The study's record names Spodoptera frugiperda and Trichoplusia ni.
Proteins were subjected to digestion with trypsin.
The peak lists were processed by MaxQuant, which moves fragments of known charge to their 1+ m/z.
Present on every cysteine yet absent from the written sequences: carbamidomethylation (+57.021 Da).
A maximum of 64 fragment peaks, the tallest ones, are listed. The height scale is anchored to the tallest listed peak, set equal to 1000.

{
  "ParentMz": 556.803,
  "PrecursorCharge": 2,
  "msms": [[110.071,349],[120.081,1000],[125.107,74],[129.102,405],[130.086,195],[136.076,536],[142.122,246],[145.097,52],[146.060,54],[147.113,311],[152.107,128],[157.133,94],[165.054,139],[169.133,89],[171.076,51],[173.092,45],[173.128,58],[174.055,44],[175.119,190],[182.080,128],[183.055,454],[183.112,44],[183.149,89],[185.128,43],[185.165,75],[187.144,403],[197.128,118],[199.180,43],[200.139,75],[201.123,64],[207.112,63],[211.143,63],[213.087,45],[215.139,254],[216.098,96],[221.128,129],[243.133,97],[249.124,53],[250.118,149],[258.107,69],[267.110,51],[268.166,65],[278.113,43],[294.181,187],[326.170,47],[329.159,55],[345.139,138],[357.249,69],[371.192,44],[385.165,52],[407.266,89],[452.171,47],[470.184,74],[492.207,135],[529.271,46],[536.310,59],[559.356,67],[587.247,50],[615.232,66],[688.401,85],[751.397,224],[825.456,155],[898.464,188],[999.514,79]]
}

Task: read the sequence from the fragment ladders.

The neutral mass is 1111.591 Da for the 2+ precursor at m/z 556.803.

The y ions, taken from the C-terminus, build up from water plus a proton (19.018):
y1 147.113: +128.095 = K
y2 294.181: +147.068 = F
y3 407.266: +113.085 = L/I
y4 536.310: +129.044 = E
y6 751.397: +215.087 = a gap that fits N + T, or Q + S (order open)
y7 898.464: +147.067 = F
y8 999.514: +101.050 = T
Subtract the last y ion from the whole peptide (MH+): 113.08 = L/I

The steps fix LTF[215.087]ELFK, where a mass stands for residues that they leave open. I and L are not distinguished.

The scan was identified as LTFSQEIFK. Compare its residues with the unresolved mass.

Gap 215.087 -> SQ (215.091)
The peptide's calculated mass is 1111.591 Da.

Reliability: very strong
Fragment annotation: [(120.08, "F immonium"), (129.10, "y(1)-H2O+"), (187.14, "a(2)+"), (147.11, "y(1)+"), (215.14, "b(2)+"), (751.40, "y(6)+"), (130.09, "y(1)-NH3+"), (898.46, "y(7)+"), (294.18, "y(2)+"), (345.14, "internal SQE"), (492.21, "internal FSQE"), (197.13, "b(2)-H2O+"), (407.27, "y(3)+"), (999.51, "y(8)+"), (536.31, "y(4)+"), (371.19, "internal QEI")]